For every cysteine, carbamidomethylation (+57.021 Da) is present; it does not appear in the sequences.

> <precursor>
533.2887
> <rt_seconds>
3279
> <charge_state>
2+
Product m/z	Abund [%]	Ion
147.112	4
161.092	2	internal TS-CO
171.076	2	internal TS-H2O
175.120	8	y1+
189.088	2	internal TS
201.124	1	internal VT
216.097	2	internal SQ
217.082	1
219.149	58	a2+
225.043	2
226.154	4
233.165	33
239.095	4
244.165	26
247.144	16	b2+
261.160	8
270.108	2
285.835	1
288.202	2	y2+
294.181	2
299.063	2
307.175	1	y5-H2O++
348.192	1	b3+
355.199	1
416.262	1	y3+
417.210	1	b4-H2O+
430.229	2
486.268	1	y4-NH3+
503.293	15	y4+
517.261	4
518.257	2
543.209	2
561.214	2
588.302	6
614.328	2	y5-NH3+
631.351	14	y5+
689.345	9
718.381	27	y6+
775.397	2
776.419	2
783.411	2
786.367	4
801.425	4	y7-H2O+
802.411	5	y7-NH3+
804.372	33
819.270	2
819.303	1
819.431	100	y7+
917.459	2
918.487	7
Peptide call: FVTSQSQLR (secure)
Mods: none
Calculated mass: 1064.5615 Da
Intensity explained: 61%
Cleavages seen: 7 of 8
Residues the ladder does not order: F1-V2
Probable second peptide in the scan: FIDTASGEPK [z=2] - y1+ 147.112, y2+ 244.165, b2+ 261.160, y4+ 430.229, y5+ 517.261, y7+ 689.345, y8+ 804.372, y9+ 917.459

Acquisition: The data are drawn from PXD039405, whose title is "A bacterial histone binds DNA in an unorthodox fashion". Sample conditions: organism: Bdellovibrio bacteriovorus; material: cells; extract: whole cell extract; method: Q Exactive, HCD, 120 min gradient. Proteolysis: trypsin. Spectra were acquired by HCD fragmentation.